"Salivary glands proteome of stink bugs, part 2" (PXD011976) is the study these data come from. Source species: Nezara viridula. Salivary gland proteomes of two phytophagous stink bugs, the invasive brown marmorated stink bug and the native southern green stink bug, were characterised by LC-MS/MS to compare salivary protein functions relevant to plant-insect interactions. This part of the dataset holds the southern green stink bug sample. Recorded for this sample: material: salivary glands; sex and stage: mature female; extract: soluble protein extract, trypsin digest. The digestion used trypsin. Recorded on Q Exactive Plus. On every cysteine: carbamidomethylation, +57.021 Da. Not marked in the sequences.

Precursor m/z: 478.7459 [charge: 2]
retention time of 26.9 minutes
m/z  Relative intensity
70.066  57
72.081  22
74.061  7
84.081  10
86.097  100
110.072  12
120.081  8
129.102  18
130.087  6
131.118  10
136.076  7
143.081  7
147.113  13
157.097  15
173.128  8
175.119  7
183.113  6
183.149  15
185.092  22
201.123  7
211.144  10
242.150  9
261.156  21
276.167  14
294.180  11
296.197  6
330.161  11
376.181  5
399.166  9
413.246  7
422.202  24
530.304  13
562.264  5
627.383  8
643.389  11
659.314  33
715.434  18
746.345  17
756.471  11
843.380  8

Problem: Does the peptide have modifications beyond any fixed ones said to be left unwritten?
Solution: Modifications to report: none.

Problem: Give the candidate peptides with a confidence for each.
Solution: {"LPSPWDNK": "99%"}

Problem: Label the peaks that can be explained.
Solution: 86.097 [imm. L/I], 70.066 [imm. P], 659.314 [y5], 422.202 [y7 2+], 185.092 [int. PS], 261.156 [y2], 129.102 [y1-H2O], 746.345 [y6], 183.149 [a2], 157.097 [int. PS-CO], 147.113 [y1], 330.161 [y5 2+], 84.081 [imm. K-NH3], 211.144 [b2], 399.166 [int. PWD], 130.087 [y1-NH3], 376.181 [y3], 562.264 [y4]

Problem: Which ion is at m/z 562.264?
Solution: m/z 562.264 = y4; the last 4 residues (WDNK), charge 1+.

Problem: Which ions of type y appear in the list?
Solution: y1, y2, y3, y4, y5, y6 and y7.